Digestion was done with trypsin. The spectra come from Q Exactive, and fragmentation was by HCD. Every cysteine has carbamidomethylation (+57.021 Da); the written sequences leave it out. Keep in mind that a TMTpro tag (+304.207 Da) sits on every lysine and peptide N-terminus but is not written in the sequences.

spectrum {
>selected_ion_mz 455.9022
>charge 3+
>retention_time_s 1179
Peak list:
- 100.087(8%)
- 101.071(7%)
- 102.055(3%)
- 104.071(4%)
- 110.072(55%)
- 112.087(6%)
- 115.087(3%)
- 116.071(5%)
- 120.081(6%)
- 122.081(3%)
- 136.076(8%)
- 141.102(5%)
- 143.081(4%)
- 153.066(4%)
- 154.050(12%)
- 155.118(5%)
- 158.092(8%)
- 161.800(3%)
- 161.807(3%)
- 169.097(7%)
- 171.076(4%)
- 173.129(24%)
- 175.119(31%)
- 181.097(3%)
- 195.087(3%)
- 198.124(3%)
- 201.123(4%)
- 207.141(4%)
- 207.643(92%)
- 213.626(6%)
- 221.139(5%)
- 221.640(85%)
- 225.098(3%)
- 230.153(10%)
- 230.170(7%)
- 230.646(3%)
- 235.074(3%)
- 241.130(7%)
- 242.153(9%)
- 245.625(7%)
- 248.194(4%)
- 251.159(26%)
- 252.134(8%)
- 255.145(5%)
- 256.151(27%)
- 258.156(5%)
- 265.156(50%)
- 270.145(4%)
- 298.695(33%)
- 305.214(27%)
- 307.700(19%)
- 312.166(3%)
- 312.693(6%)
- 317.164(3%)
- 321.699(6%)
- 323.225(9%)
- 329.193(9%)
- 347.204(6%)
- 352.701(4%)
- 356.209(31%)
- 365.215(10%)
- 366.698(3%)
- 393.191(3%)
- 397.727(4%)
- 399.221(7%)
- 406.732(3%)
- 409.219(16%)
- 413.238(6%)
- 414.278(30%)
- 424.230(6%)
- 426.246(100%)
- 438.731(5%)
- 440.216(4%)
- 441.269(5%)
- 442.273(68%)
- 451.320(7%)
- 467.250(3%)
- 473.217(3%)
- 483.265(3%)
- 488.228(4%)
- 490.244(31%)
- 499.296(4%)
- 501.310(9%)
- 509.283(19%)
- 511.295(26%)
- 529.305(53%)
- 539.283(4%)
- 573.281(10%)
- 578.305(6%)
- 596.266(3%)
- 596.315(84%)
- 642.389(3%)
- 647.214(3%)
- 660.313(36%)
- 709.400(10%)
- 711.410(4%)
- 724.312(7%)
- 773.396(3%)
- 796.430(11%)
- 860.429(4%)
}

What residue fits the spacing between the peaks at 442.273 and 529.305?
Gap: 87.032 | Match: serine (S) | Residue mass: 87.032

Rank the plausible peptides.
HSISM(ox)PAM(ox)R
Certainty: very high

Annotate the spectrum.
ion	m/z
y4-CH4SO	426.246
b1^2+	221.640
b1	442.273
imm H	110.072
b2	529.305
b2^2+	265.156
y6-CH4SO	660.313
y1	175.119
b4-H2O^2+	356.209
y4	490.244
a1	414.278
b2-H2O^2+	256.151
intact tag	305.214
b2-H2O	511.295
int SI-CO	173.129
y5-CH4SO	573.281
b4^2+	365.215
a2	501.310
y3-CH4SO	329.193
y1-NH3	158.092
y4^2+	245.625
y6	724.312
int PA	169.097
y4-CH4SO^2+	213.626
imm R-NH3	112.087
b3^2+	321.699
b3-H2O^2+	312.693
int PA-CO	141.102
y2-CH4SO	258.156
b5^2+	438.731
y2-NH3^2+	153.066
int SI	201.123
y8-CH4SO	860.429
b4-H2O	711.410
b3	642.389
y4-NH3	473.217
y3	393.191
int SM(ox)	235.074
y7-CH4SO	773.396